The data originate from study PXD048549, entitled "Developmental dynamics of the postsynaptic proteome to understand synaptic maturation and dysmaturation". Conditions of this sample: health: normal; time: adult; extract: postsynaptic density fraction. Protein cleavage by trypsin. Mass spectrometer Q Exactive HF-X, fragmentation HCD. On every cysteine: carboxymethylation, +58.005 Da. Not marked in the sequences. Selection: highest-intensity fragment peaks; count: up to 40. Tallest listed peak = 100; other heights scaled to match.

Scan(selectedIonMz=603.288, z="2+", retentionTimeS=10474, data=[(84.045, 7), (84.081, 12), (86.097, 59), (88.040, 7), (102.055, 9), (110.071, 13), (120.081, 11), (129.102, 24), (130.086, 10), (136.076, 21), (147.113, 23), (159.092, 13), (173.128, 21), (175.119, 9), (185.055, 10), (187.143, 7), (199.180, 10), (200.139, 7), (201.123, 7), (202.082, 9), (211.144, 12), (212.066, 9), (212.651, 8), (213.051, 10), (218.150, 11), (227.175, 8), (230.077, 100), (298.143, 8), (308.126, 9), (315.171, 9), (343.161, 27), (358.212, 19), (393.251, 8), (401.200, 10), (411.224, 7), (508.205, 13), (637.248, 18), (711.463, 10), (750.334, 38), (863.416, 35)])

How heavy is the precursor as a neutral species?
Subtract 1.00728 from the m/z and multiply the result by 2: 1204.561 Da.

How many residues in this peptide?
The peptide has 10 residues.

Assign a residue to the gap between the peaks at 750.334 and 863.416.
Observed difference: 113.082. Matching residue: leucine or isoleucine (L/I). Residue mass: 113.084.

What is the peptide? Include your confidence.
  DNILIECEAK (99%)

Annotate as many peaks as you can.
84.045,imm E-H2O
84.081,imm K-NH3
86.097,imm L/I
88.040,a_1
102.055,imm E
129.102,y_1-H2O
130.086,y_1-NH3
147.113,y_1
199.180,int IL-CO
200.139,y_2-H2O
201.123,y_2-NH3
202.082,a_2
212.066,b_2-H2O
213.051,b_2-NH3
218.150,y_2
227.175,int IL
230.077,b_2
343.161,b_3
508.205,y_4
637.248,y_5
750.334,y_6
863.416,y_7

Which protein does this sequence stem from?
Neurofascin (Nfasc, Q810U3, Mus musculus), residues 57 to 66; it is shared, with other genes numbering 1.

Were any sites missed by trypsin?
No missed sites.

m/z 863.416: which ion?
What appears at m/z 863.416 is y_7, namely the last 7 residues (LIECEAK), charge 1+.

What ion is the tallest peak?
The signal at m/z 230.077 corresponds to b_2, namely the first 2 residues (DN), charge 1+.